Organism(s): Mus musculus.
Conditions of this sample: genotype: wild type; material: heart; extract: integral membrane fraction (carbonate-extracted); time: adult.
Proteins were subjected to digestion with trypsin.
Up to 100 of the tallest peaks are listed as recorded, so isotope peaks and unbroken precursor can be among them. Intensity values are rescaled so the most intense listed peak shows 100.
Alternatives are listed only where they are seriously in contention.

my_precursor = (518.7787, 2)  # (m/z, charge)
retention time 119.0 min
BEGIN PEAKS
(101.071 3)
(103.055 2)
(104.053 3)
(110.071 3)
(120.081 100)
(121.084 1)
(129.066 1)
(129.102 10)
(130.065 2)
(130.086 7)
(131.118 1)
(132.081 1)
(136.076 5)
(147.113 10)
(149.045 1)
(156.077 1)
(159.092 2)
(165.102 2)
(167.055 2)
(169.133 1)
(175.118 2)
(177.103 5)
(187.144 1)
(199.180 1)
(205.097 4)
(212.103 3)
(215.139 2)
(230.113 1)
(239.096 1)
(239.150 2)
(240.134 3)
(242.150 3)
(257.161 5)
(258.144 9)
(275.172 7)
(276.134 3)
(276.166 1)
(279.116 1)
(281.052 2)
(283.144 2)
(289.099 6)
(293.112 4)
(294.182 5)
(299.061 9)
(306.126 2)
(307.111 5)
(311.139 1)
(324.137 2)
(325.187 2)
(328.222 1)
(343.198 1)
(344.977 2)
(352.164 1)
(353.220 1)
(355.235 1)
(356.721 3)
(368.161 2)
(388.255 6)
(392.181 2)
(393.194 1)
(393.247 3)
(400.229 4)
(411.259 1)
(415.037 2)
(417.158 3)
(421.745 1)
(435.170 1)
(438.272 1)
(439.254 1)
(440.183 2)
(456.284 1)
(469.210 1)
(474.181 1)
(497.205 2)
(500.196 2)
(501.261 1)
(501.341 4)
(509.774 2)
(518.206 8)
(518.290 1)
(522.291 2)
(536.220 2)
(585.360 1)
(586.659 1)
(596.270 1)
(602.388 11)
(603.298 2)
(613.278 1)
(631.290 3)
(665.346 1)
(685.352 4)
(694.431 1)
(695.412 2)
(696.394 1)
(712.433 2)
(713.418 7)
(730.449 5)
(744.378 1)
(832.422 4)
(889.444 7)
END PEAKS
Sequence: (+27.99)-MFQTLIQK
How sure: leaning
Other possibilities: none found
Neutral mass: 1035.543 Da
Peak identities:
m/z 147.113: y1
m/z 275.172: y2
m/z 388.255: y3
m/z 501.341: y4
m/z 602.388: y5
m/z 730.449: y6
m/z 307.111: b2
m/z 435.170: b3
m/z 536.220: b4
m/z 129.102: y1-H2O
m/z 130.086: y1-NH3
m/z 257.161: y2-H2O
m/z 258.144: y2-NH3
m/z 585.360: y5-NH3
m/z 712.433: y6-H2O
m/z 713.418: y6-NH3
m/z 356.721: y6-H2O(2+)
m/z 289.099: b2-H2O
m/z 417.158: b3-H2O
m/z 631.290: b5-H2O
m/z 744.378: b6-H2O
m/z 279.116: a2
m/z 509.774: prec-H2O(2+)
m/z 187.144: internal-TL-CO
m/z 212.103: internal-QT-H2O
m/z 215.139: internal-TL
m/z 230.113: internal-QT
m/z 242.150: internal-IQ
m/z 276.134: internal-FQ
m/z 325.187: internal-QTL-H2O
m/z 328.222: internal-TLI
m/z 343.198: internal-QTL
m/z 355.235: internal-LIQ
m/z 456.284: internal-QTLI
m/z 101.071: immonium Q
m/z 104.053: immonium M
m/z 120.081: immonium F
m/z 121.084: immonium F 13C